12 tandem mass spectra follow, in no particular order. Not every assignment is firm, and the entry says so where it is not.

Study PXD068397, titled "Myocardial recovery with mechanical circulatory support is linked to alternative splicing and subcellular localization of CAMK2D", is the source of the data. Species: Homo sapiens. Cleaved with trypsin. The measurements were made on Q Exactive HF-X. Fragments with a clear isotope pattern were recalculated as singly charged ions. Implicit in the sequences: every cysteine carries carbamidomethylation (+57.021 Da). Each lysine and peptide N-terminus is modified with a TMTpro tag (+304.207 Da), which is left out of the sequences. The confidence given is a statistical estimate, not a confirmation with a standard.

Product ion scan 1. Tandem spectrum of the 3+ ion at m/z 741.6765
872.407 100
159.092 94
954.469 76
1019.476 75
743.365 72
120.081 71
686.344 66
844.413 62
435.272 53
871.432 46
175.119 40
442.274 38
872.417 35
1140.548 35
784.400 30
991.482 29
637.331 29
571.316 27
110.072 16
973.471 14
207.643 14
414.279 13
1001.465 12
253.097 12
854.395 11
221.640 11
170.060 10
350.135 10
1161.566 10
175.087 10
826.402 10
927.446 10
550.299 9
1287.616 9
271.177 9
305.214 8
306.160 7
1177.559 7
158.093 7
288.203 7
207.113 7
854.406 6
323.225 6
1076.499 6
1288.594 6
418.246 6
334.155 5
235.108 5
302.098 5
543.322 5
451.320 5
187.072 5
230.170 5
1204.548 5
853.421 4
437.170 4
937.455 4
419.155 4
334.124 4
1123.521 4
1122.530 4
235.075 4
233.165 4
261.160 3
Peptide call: HEDGEFWM[+15.9949]SFSDFLR
Estimated confidence: 0.98
Other contenders: none found
Formula: C95[13C]7H140N22[15N]2O30S
Matched intensity: 87%
Protein match: Calpain-2 catalytic subunit (CAPN2, P17655)
Residues: 319-333
Order not fixed by the main ion series: W7-M8
Fragment ions:
- immonium H, 110.072
- immonium F, 120.081
- y1-NH3, 158.093
- immonium W, 159.092
- y1, 175.119
- internal-GE, 187.072
- internal-SF-CO, 207.113
- b1++, 221.640
- internal-FL-CO, 233.165
- internal-M[+15.9949]S, 235.075
- internal-SF, 235.108
- internal-FL, 261.160
- y2-NH3, 271.177
- y2, 288.203
- internal-EDG, 302.098
- intact tag, 305.214
- internal-FW-CO, 306.160
- internal-WM[+15.9949], 334.124
- internal-FW, 334.155
- internal-FSD, 350.135
- a1, 414.279
- y3-NH3, 418.246
- y3, 435.272
- internal-SFSD, 437.170
- b1, 442.274
- a2, 543.322
- y4, 550.299
- b2, 571.316
- y5, 637.331
- b3, 686.344
- b4, 743.365
- y6, 784.400
- a5, 844.413
- y7-H2O, 853.421
- b5-H2O, 854.395
- y7-NH3, 854.406
- y7, 871.432
- b5, 872.407
- y8-CH4SO, 954.469
- a6, 991.482
- b6-H2O, 1001.465
- b6, 1019.476
- y9-CH4SO, 1140.548
- y9, 1204.548
- y10-CH4SO, 1287.616
- b8-CH4SO, 1288.594

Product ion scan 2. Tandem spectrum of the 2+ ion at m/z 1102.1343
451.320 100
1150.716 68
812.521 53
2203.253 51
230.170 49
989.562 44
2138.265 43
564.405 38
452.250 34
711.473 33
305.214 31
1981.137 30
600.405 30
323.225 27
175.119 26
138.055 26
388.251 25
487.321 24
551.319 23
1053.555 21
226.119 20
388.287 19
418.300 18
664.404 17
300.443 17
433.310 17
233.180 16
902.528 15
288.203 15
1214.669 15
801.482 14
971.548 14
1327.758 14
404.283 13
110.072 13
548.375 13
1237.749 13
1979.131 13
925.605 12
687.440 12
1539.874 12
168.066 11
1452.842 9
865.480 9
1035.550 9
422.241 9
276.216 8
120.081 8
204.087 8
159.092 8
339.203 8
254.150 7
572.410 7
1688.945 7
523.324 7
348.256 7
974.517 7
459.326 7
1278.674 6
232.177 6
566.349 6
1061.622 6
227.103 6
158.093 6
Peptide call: M[+15.9949]VLSNTSPQITFLK
Estimated confidence: 0.99
Other contenders: none found
Formula: C87[13C]14H169N19[15N]4O28S
Matched intensity: 55%
Protein match: Pyridine nucleotide-disulfide oxidoreductase domain-containing protein 2 (PYROXD2, Q8N2H3)
Residues: 337-350
Order not fixed by the main ion series: P8-Q9
Fragment ions:
- immonium F, 120.081
- intact tag, 305.214
- internal-PQI, 339.203
- y1-H2O, 433.310
- y1, 451.320
- b1, 452.250
- b2-CH4SO, 487.321
- a2, 523.324
- b2, 551.319
- y2, 564.405
- b3-CH4SO, 600.405
- b3, 664.404
- b4-CH4SO, 687.440
- y3, 711.473
- b5-CH4SO, 801.482
- y4, 812.521
- b5, 865.480
- b6-CH4SO, 902.528
- y5, 925.605
- b7-CH4SO, 989.562
- b7-H2O, 1035.550
- b7, 1053.555
- y7, 1150.716
- b9-CH4SO, 1214.669
- y8, 1237.749
- b9, 1278.674
- b10-CH4SO, 1327.758
- y10, 1452.842
- y11, 1539.874

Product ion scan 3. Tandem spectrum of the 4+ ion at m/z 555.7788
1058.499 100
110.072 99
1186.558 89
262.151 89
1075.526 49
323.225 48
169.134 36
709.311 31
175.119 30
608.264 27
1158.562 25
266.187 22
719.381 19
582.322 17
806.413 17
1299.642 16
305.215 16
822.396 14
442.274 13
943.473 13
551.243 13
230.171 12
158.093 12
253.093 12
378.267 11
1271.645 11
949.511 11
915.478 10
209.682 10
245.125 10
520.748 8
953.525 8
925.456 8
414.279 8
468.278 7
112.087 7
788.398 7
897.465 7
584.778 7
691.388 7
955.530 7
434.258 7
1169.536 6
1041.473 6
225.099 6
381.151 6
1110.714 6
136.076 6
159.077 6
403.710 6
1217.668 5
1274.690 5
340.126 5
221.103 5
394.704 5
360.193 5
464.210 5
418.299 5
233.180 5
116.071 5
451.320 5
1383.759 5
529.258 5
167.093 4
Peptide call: YNHSHDQLVLTGSSDSR
Estimated confidence: 0.99
Other contenders: none found
Formula: C87[13C]7H147N27[15N]2O33
Matched intensity: 72%
Protein match: EARP and GARP complex-interacting protein 1 (EIPR1, Q53HC9)
Residues: 280-296
Order not fixed by the main ion series: S14-D15
Fragment ions:
- immonium H, 110.072
- immonium R-NH3, 112.087
- immonium Y, 136.076
- y1-NH3, 158.093
- internal-TG, 159.077
- y1, 175.119
- internal-HS, 225.099
- y2-NH3, 245.125
- internal-HD, 253.093
- y2, 262.151
- intact tag, 305.215
- internal-SHD, 340.126
- b3++, 360.193
- internal-HDQ, 381.151
- b4-H2O++, 394.704
- b4++, 403.710
- y4, 464.210
- b1, 468.278
- b6-H2O++, 520.748
- y5, 551.243
- b2, 582.322
- b7-H2O++, 584.778
- y6, 608.264
- a3, 691.388
- y7, 709.311
- b3, 719.381
- b4-H2O, 788.398
- b4, 806.413
- y8, 822.396
- a5, 915.478
- b5-H2O, 925.456
- b5, 943.473
- b6-NH3, 1041.473
- b6, 1058.499
- a7, 1158.562
- b7-NH3, 1169.536
- b7, 1186.558
- a8, 1271.645
- b8, 1299.642

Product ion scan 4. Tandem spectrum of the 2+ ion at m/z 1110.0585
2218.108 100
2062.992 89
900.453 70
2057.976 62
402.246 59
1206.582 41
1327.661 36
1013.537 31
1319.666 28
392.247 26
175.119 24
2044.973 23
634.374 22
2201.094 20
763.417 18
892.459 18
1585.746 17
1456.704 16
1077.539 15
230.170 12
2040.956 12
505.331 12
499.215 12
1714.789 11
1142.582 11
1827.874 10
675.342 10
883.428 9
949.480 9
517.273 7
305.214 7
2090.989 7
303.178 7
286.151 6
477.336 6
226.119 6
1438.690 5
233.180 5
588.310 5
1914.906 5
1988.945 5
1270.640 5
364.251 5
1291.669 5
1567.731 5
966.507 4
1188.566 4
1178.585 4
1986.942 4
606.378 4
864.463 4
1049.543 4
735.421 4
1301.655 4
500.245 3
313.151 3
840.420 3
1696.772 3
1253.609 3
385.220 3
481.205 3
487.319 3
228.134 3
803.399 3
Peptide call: SLEEEGQELPQSADVQR
Estimated confidence: 0.99
Other contenders: none found
Formula: C86[13C]7H152N24[15N]2O36
Matched intensity: 64%
Protein match: Nestin (NES, P48681)
Residues: 934-950
Order not fixed by the main ion series: none
Fragment ions:
- y1, 175.119
- internal-PQ, 226.119
- internal-VQ, 228.134
- y2-NH3, 286.151
- y2, 303.178
- intact tag, 305.214
- internal-PQS, 313.151
- a1, 364.251
- y3-NH3, 385.220
- b1, 392.247
- y3, 402.246
- a2, 477.336
- b2-H2O, 487.319
- internal-PQSAD, 499.215
- y4-NH3, 500.245
- b2, 505.331
- y4, 517.273
- y5, 588.310
- a3, 606.378
- b3, 634.374
- y6, 675.342
- a4, 735.421
- b4, 763.417
- y7, 803.399
- a5, 864.463
- y8-NH3, 883.428
- b5, 892.459
- y8, 900.453
- b6, 949.480
- y9, 1013.537
- a7, 1049.543
- b7, 1077.539
- y10, 1142.582
- a8, 1178.585
- b8-H2O, 1188.566
- b8, 1206.582
- y11-NH3, 1253.609
- y11, 1270.640
- a9, 1291.669
- b9-H2O, 1301.655
- b9, 1319.666
- y12, 1327.661
- y13-H2O, 1438.690
- y13, 1456.704
- y14-H2O, 1567.731
- y14, 1585.746
- y15-H2O, 1696.772
- y15, 1714.789
- y16, 1827.874

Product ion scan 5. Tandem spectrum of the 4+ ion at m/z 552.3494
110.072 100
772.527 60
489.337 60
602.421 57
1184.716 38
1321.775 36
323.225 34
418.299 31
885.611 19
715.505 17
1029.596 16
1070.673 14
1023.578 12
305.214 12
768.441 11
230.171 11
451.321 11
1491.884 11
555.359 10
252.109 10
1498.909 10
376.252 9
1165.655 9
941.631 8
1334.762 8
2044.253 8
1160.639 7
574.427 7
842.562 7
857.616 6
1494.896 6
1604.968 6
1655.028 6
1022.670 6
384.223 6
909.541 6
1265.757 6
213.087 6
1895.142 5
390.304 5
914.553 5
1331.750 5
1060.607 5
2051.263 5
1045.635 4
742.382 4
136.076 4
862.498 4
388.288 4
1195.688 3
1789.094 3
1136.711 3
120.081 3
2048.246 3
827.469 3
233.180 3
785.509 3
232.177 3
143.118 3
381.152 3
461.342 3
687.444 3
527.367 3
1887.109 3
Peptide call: ALLVALSRRPQAAPVLAR
Estimated confidence: 0.60
Other contenders: other [0.40]
Fragment ions:
- intact tag, 305.214
- b1, 376.252
- a2, 461.342
- b2, 489.337
- y5, 555.359
- a3, 574.427
- b3, 602.421
- b5, 772.527
- a6, 857.616
- b6, 885.611
- y12, 1321.775
- y15, 1604.968

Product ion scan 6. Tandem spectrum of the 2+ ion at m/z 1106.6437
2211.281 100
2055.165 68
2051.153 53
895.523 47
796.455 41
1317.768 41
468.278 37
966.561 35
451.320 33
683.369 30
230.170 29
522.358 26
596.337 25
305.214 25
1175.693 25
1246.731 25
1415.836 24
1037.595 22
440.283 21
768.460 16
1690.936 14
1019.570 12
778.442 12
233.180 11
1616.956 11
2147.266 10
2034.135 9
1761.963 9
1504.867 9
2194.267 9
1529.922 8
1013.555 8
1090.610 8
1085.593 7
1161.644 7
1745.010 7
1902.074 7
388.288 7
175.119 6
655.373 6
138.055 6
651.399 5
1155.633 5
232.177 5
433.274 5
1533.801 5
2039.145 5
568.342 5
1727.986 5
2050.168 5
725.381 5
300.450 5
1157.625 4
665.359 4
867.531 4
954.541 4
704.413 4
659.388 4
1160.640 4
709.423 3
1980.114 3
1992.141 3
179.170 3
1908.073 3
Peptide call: no confident match

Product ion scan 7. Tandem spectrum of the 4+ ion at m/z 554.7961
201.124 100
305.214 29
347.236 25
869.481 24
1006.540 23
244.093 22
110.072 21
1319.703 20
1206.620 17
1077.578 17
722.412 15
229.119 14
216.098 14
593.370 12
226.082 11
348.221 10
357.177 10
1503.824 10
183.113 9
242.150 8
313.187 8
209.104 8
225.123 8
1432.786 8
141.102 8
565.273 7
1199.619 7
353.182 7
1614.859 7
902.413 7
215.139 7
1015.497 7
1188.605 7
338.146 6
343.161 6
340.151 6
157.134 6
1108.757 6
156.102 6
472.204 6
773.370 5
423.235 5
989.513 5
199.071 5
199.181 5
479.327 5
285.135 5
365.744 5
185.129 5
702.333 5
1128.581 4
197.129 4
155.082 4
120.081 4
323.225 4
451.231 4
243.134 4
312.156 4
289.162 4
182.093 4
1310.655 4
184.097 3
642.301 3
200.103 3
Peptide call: DLNELQALIEAHFENR
Estimated confidence: 0.90
Other contenders: none found
Formula: C91[13C]7H155N25[15N]2O31
Matched intensity: 16%
Protein match: Troponin T, cardiac muscle (TNNT2, P45379)
Residues: 108-123
Order not fixed by the main ion series: D1-Q6, F13-E14, N15-R16
Fragment ions:
- immonium H, 110.072
- immonium F, 120.081
- y2, 289.162
- intact tag, 305.214
- y4, 565.273
- y5, 702.333
- y6, 773.370
- y7, 902.413
- y8, 1015.497
- y9, 1128.581
- y10, 1199.619
- y11-NH3, 1310.655

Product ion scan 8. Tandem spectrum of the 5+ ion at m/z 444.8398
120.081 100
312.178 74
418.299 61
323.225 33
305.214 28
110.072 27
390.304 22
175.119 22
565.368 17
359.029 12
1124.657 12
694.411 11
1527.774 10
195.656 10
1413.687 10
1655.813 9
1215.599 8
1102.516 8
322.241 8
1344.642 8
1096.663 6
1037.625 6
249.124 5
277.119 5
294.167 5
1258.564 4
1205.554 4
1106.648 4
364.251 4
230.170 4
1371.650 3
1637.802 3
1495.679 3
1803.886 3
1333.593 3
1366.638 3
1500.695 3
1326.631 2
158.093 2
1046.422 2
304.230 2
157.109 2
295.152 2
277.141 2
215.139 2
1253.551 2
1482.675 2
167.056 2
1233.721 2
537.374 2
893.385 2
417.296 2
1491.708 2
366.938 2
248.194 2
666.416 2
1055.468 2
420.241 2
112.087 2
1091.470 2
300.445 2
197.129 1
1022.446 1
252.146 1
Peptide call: not identified

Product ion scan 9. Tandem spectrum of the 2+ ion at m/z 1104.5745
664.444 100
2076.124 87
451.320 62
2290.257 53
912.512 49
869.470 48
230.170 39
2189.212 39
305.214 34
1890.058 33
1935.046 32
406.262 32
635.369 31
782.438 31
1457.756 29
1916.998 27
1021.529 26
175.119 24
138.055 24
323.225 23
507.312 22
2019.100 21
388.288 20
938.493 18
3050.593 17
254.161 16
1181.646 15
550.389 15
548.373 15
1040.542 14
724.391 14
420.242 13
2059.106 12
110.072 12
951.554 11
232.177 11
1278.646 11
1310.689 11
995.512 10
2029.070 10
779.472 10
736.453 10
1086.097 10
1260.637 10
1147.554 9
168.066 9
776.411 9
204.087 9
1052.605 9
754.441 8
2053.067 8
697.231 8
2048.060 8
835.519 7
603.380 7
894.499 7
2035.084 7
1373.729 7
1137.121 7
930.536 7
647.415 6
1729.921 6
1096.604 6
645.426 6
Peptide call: not identified

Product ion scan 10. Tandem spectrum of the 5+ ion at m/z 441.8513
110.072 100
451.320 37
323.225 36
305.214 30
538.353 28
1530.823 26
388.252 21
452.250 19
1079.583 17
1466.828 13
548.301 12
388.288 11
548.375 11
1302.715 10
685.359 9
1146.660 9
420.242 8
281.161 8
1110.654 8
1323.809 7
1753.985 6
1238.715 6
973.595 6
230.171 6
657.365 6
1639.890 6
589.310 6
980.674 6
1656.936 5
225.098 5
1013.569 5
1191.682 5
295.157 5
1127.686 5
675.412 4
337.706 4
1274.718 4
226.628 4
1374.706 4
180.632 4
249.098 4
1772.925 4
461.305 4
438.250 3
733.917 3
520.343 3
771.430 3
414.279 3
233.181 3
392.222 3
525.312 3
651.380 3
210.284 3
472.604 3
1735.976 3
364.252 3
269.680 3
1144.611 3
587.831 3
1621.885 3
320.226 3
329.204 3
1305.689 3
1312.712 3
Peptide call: not identified

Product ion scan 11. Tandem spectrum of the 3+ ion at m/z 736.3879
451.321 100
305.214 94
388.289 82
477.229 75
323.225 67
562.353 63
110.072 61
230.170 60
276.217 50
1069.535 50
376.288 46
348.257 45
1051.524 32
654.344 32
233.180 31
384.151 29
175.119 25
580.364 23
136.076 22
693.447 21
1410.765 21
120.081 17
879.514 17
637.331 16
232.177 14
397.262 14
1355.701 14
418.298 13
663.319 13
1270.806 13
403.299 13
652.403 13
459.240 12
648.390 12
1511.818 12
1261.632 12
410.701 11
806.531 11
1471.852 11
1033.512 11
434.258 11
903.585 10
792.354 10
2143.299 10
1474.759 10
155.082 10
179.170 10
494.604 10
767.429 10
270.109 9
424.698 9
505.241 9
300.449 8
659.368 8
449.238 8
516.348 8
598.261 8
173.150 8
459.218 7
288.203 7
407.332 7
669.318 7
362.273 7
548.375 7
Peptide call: unassigned

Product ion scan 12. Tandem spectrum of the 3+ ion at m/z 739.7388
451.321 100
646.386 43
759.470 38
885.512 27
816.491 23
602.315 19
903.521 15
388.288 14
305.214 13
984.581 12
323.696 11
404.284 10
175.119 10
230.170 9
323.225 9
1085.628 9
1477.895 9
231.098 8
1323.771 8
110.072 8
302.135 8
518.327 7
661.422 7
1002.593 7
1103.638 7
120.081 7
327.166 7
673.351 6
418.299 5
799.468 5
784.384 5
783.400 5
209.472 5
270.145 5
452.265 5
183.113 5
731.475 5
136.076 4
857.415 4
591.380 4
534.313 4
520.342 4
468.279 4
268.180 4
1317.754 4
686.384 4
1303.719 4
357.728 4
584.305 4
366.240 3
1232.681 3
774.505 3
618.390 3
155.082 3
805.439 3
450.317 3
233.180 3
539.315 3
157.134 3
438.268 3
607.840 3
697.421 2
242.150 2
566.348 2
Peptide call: unassigned